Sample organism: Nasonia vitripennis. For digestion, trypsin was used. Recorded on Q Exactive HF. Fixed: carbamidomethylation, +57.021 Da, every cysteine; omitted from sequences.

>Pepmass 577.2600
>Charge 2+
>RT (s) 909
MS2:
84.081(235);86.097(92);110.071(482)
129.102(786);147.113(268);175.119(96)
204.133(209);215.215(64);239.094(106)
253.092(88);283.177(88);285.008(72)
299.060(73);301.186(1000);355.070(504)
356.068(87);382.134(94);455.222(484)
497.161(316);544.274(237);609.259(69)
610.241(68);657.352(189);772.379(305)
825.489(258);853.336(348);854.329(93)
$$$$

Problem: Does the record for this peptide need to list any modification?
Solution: Nope.

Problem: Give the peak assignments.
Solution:
* 147.113 = y1+ +K
* 204.133 = y2+ +G
* 301.186 = y3+ +P
* 544.274 = y6+ +GGE
* 657.352 = y7+ +L
* 772.379 = y8+ +D
* 455.222 = y9++ +H
* 382.134 = b3+ +DEH
* 497.161 = b4+ +D
* 610.241 = b5+ +L
* 853.336 = b8+ +GGE
* 129.102 = y1-H2O+
* 283.177 = y3-H2O+
* 253.092 = int. HD
* 84.081 = K-NH3 immonium
* 86.097 = L/I immonium
* 110.071 = H immonium

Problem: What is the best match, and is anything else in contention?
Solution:
1) DEHDLGGEPGK: 99%

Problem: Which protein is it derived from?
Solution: Cytochrome c oxidase subunit 7C, mitochondrial (A0A7M7TB82), residues 25 to 35.